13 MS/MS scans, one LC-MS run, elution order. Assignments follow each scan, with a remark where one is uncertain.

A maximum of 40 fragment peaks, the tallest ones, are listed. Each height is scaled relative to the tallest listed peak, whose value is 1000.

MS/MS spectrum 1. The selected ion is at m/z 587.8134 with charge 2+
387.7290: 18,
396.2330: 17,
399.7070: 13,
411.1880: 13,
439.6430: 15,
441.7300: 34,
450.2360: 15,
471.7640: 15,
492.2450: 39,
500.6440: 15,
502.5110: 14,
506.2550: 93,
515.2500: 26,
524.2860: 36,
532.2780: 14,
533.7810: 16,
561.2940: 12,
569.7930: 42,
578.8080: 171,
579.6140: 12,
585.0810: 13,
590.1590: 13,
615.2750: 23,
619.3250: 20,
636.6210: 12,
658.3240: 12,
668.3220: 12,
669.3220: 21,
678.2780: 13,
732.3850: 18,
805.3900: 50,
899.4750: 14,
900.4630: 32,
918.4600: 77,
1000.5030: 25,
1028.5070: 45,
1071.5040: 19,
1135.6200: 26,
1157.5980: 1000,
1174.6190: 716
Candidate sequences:
  QKLHELQEK, carrying a sodium ion in place of a proton (+21.982 Da) at an undetermined site: favoured
Matched peaks: y5+ (668.3220), y7+ (918.4600), b5+ (658.3240), b7++ (450.2360), b8+ (1028.5070), prec-H2O++ (578.8080), prec+ (1174.6190)

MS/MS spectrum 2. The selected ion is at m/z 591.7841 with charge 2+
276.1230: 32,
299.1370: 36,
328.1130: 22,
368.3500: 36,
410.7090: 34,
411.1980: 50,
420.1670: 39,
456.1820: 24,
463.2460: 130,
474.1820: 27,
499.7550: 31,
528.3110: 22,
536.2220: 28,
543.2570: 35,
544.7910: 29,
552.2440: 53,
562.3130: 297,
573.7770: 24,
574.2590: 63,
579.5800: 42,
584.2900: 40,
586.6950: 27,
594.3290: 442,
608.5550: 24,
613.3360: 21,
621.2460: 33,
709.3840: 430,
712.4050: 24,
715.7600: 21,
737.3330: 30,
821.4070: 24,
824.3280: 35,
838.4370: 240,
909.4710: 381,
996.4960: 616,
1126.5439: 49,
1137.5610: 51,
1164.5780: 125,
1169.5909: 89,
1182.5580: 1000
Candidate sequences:
  GESAEFVC(cam)KR: secure
Theoretical neutral mass: 1181.5499 Da
Mass error: +3.2 ppm
Protein match: Complement factor H-related protein 1 (CFHR1, Q03591)
Order not shown by the fragments: G1-E2, C8-R10
Matched peaks: y3+ (463.2460), y4+ (562.3130), y5+ (709.3840), y6+ (838.4370), y7+ (909.4710), y8+ (996.4960), b5+ (474.1820), b6+ (621.2460), y6-NH3+ (821.4070), y6-H2O++ (410.7090), y6-NH3++ (411.1980), prec+ (1182.5580), EFVC(cam) internal (536.2220)

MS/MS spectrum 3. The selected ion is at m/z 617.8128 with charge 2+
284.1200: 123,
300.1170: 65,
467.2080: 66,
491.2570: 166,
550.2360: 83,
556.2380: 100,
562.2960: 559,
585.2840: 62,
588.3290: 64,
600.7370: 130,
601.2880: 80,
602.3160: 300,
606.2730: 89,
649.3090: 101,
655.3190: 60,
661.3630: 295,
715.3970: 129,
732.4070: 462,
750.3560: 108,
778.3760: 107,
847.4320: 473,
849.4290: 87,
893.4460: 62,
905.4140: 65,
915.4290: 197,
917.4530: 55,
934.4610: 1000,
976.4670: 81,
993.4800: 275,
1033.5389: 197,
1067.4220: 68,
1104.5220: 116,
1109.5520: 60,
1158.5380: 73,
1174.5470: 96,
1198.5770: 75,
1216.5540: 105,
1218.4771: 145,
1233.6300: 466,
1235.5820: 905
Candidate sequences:
  LQGSVTVTC(cam)RN: probable
Theoretical neutral mass: 1233.6136 Da
Mass error: -2.0 ppm
Protein match: Complement factor H-related protein 5 (CFHR5, Q9BXR6)
Order not shown by the fragments: L1-Q2, G3-S4, T8-N11
Matched peaks: y4+ (550.2360), y5+ (649.3090), y6+ (750.3560), y7+ (849.4290), y9+ (993.4800)

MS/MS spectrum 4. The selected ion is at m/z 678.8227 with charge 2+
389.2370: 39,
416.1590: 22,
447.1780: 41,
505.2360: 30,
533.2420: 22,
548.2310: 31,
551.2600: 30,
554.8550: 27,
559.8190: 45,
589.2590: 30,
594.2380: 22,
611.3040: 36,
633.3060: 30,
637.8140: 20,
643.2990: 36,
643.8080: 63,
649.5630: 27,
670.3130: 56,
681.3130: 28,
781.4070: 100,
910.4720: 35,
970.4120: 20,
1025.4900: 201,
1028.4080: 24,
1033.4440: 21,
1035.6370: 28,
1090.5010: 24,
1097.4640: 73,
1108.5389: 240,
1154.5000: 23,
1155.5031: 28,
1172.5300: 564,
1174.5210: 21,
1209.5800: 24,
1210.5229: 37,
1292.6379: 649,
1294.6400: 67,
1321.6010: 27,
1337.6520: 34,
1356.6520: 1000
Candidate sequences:
  ALM(ox)DETM(diox)KELK: probable
Theoretical neutral mass: 1355.6313 Da
Mass error: -0.3 ppm
Protein match: Apolipoprotein E (APOE, P02649)
Order not shown by the fragments: T6-K8
Matched peaks: y3+ (389.2370), y6+ (781.4070), y7+ (910.4720), y8+ (1025.4900), y9+ (1172.5300), y10++ (643.2990), b9+ (1097.4640), b10+ (1210.5229), y9-H2O+ (1154.5000), y9-NH3+ (1155.5031), y10-CH4SO++ (611.3040), prec-NH3++ (670.3130)

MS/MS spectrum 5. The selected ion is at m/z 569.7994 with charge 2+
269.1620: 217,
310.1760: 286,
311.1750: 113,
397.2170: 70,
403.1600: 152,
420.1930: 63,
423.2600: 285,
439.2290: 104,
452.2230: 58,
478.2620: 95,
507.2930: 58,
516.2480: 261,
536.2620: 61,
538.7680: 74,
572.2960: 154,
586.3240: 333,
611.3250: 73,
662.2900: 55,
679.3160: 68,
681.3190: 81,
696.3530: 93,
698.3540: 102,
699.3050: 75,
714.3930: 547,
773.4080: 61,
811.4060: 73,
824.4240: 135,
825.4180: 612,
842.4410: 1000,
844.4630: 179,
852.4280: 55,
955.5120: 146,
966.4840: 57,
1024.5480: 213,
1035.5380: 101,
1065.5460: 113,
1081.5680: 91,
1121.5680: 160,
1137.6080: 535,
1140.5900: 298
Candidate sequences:
  GGS(-h2o)IQQYIYK: probable
Theoretical neutral mass: 1137.5819 Da
Mass error: +2.1 ppm
Protein match: Proteoglycan 4 (PRG4, Q92954)
Order not shown by the fragments: Y9-K10
Matched peaks: y2+ (310.1760), y3+ (423.2600), y4+ (586.3240), y6+ (842.4410), y7++ (478.2620), y8+ (1024.5480), y9+ (1081.5680), y6-NH3+ (825.4180), b7-NH3+ (699.3050), b8-H2O+ (811.4060), S(-h2o)IQQ internal (439.2290)

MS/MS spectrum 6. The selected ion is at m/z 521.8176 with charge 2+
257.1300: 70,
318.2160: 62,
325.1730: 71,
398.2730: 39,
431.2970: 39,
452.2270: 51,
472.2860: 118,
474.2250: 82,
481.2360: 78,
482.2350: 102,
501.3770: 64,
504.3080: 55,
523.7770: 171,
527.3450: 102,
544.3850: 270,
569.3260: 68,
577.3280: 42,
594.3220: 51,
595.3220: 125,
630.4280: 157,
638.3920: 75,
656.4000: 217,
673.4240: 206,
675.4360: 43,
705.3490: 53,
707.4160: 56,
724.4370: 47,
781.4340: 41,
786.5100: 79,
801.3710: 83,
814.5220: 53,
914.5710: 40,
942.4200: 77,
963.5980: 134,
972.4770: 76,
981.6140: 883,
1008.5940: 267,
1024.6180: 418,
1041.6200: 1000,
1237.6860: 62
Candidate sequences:
  QGALELIK(carb)K: probable
Theoretical neutral mass: 1041.6182 Da
Mass error: +2.3 ppm
Protein match: Complement C3 (C3, P01024)
Order not shown by the fragments: G2-A3, K8-K9
Matched peaks: y2+ (318.2160), y3+ (431.2970), y4+ (544.3850), y5+ (673.4240), y6+ (786.5100), y8+ (914.5710), y5-NH3+ (656.4000), b5-H2O+ (481.2360), b6-H2O+ (594.3220), b7-H2O+ (707.4160)

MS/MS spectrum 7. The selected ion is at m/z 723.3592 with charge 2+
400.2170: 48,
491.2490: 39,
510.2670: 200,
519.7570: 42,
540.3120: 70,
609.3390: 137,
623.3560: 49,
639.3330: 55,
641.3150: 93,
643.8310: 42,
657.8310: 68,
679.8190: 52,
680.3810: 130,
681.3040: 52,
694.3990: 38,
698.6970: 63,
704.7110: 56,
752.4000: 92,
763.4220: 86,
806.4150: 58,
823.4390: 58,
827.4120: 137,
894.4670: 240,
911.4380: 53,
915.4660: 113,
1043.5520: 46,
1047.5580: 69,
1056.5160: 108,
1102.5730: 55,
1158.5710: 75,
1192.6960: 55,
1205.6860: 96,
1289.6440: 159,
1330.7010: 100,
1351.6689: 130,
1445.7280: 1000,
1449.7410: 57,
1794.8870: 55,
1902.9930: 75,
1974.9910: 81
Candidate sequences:
  (cam)-VMDKYTFELSR: outside chance
Matched peaks: y6+ (752.4000), y7+ (915.4660), y8+ (1043.5520), y9+ (1158.5710), y10+ (1289.6440), prec+ (1445.7280)

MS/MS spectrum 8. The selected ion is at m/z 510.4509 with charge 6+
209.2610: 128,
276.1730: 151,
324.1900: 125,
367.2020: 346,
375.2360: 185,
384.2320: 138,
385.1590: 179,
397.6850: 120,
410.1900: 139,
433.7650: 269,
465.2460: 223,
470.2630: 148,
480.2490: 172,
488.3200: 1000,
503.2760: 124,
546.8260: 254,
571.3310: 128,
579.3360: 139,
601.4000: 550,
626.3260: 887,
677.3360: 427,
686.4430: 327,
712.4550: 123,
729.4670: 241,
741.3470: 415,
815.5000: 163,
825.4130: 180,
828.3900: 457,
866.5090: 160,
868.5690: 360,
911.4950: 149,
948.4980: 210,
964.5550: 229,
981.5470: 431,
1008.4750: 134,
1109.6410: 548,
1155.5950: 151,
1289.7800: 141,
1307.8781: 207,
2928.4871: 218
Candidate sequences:
  VSDIRPGSDPTKPDATLVVKN(deam)HQLIVTR: probable
Theoretical neutral mass: 3056.6618 Da
Mass error: -0.0 ppm
Protein match: Inter-alpha-trypsin inhibitor heavy chain H3 (ITIH3, Q06033)
Order not shown by the fragments: V1-R5, P6-V19, V26-R28
Matched peaks: y3+ (375.2360), y4+ (488.3200), y5+ (601.4000), y6+ (729.4670), y7+ (866.5090), y7++ (433.7650), y8+ (981.5470), y9+ (1109.6410), b5+ (571.3310), y11-H2O+ (1289.7800)

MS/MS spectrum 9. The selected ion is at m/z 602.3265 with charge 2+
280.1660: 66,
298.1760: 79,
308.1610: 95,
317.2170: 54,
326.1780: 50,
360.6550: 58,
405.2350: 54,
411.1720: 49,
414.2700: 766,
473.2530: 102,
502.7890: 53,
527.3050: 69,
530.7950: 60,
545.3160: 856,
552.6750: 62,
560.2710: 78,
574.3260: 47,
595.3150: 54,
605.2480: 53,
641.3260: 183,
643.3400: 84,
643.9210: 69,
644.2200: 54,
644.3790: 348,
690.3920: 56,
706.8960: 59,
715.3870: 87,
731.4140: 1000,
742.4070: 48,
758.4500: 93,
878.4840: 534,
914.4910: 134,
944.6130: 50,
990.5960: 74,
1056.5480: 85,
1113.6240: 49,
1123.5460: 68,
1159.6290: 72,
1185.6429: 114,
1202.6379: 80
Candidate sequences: no reliable match

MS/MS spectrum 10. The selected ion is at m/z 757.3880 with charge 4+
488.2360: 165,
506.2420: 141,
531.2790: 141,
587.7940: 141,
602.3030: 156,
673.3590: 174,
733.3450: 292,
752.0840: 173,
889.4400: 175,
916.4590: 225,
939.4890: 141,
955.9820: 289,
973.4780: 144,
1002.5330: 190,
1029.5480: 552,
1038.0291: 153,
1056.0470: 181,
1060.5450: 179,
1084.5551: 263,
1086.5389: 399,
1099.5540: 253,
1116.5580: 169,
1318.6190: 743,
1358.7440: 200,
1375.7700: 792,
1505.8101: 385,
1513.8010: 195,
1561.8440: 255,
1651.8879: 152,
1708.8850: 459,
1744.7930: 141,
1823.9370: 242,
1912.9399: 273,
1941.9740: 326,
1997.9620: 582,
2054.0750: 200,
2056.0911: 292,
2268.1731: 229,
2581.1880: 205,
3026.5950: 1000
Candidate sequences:
  KHYLMWGLSSDFWGEK(cam)PNLSYIIGK: outside chance
  KHYLMWGLSSDFWGE(cam)KPNLSYIIGK: outside chance
Matched peaks for the first candidate: y12+ (1375.7700), y13+ (1561.8440), y14+ (1708.8850), y15+ (1823.9370), y16++ (955.9820), y17+ (1997.9620), y18++ (1056.0470), y19++ (1084.5551), b5+ (673.3590), b7+ (916.4590), b8+ (1029.5480), b9+ (1116.5580), b10++ (602.3030), b11+ (1318.6190), b12++ (733.3450), y12-NH3+ (1358.7440), b9-NH3+ (1099.5540), LMWG internal (488.2360)

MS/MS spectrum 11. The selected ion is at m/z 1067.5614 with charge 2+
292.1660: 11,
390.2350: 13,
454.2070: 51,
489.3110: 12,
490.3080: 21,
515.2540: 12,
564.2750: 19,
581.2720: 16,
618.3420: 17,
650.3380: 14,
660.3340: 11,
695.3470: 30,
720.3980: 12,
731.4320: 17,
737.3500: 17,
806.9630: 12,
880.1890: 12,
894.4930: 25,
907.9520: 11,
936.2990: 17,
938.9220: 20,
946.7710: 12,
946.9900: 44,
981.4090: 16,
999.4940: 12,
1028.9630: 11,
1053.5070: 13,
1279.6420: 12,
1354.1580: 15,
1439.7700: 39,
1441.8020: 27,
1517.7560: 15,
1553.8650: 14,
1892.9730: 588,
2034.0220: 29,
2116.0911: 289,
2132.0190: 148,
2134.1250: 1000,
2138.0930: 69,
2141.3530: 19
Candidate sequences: not identified

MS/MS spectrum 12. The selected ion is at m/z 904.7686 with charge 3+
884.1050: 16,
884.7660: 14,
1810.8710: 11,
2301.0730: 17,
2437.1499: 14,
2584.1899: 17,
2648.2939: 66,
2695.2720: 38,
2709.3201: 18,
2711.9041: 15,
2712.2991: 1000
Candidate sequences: no peptide assigned

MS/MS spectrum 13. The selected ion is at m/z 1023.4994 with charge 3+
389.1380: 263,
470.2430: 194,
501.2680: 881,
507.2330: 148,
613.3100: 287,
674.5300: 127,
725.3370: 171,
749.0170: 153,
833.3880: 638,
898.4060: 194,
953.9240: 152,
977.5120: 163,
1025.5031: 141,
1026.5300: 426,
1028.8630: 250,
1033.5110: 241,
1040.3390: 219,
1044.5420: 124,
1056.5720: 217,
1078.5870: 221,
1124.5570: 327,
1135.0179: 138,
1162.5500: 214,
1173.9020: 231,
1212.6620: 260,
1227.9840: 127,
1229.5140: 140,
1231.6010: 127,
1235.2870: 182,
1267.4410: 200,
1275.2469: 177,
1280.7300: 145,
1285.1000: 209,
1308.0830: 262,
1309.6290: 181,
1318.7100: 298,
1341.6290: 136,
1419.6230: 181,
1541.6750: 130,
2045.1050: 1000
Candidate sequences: no reliable match

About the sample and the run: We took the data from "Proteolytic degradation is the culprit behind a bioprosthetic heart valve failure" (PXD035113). The analysed material came from Homo sapiens. Digestion: trypsin. These spectra were measured on maXis.